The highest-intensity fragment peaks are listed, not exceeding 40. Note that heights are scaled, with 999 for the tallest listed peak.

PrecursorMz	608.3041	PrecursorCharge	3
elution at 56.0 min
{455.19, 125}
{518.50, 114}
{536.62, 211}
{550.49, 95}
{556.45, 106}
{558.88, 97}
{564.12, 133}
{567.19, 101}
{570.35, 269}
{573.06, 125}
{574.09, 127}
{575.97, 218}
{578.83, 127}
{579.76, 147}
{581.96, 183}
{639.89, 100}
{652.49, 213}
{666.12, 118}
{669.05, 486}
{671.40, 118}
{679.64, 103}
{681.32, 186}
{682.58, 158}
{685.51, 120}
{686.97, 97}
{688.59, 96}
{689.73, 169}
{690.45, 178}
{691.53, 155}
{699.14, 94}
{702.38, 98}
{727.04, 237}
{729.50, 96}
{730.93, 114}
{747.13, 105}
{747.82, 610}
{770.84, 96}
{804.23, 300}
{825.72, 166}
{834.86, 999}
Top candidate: DTIDTKNPEKYFSKH, probability 0.99
Modified residues: none
Precursor error: +0.4 ppm
Explained intensity: 33%
Bond coverage: 5 of 14
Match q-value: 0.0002
Protein match: Peroxiredoxin tpx1 (tpx1, O74887)
Taxon: Schizosaccharomyces pombe
Measured neutral mass: 1821.890 Da
Order taken from the database: D1-T2, D4-K10, Y11-F12, S13-K14
Peak annotations: 834.86 is b14^2 | 747.82 is y12^2 | 804.23 is y13^2 | 727.04 is b12^2 | 681.32 is y5 | 518.50 is y8^2 or y4

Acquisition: In terms of species, the sample is from Schizosaccharomyces pombe OY26. The digestion used Asp-N. Instrument: LTQ Orbitrap Elite (fragmentation by CID). The fragment scans are low resolution (about ±0.5 m/z).